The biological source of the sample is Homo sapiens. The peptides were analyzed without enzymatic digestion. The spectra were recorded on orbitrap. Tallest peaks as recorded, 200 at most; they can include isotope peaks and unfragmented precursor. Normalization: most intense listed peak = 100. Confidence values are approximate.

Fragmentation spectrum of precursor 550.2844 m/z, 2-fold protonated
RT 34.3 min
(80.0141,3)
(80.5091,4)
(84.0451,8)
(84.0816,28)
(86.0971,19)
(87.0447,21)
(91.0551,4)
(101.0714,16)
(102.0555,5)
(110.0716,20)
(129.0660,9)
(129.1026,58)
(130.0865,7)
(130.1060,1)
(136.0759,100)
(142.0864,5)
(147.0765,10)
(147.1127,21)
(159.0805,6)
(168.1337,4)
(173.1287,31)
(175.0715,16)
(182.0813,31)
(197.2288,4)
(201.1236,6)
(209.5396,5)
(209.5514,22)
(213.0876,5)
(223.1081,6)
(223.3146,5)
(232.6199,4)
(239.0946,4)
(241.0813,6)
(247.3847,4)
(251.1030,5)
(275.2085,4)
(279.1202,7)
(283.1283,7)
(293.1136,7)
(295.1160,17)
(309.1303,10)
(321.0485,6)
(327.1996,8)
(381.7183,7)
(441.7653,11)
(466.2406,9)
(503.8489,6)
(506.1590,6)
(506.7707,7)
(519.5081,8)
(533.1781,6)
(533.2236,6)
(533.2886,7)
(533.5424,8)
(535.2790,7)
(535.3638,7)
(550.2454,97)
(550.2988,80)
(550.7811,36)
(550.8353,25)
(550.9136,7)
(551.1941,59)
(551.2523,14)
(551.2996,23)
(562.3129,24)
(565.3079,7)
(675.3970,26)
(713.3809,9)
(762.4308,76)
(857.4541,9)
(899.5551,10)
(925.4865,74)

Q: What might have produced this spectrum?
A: SSYSLMRQK - near certain

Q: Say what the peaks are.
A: 136.0759 = Y immonium; 762.4308 = y6; 925.4865 = y7; 129.1026 = y1-H2O; 173.1287 = internal-SL-CO; 84.0816 = K-NH3 immonium; 675.3970 = y5; 562.3129 = y4; 147.1127 = y1; 86.0971 = L/I immonium; 101.0714 = Q immonium; 175.0715 = b2; 147.0765 = a2; 84.0451 = Q-NH3 immonium; 130.0865 = y1-NH3; 381.7183 = y6²⁺; 506.7707 = y8²⁺; 223.1081 = internal-SY-CO; 201.1236 = internal-SL; 251.1030 = internal-SY; 130.1060 = y1-H2O iso1

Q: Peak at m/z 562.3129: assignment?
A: The peak at m/z 562.3129 is the ion y4, which here means the last 4 residues (MRQK), charge 1+.